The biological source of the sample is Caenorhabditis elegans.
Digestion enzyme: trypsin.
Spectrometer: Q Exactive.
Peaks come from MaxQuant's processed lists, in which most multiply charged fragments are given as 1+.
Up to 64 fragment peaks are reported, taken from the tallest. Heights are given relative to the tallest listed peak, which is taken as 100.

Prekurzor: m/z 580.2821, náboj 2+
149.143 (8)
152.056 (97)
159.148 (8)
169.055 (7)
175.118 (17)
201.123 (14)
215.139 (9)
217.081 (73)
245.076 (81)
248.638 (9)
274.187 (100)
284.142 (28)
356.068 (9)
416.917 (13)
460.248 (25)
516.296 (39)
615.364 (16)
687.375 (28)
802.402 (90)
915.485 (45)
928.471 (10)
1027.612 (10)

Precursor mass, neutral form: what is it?
1158.550 Da, calculated as (m/z − 1.00728) × 2.

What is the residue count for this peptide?
A total of 10 residues.

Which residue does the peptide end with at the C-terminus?
R = arginine.

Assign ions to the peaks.
175.118 -> y1; 274.187 -> y2; 460.248 -> y4; 687.375 -> y6; 802.402 -> y7; 915.485 -> y8; 245.076 -> b2; 217.081 -> a2

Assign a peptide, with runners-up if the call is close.
1. DEIDNIADVR [99%]

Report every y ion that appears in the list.
y1, y2, y4, y6, y7 and y8.

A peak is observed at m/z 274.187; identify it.
That's y2 at m/z 274.187, in other words the last 2 residues (VR), charge 1+.

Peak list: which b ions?
b2.

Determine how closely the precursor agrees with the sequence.
Expected m/z 580.2831; deviation -1.8 ppm.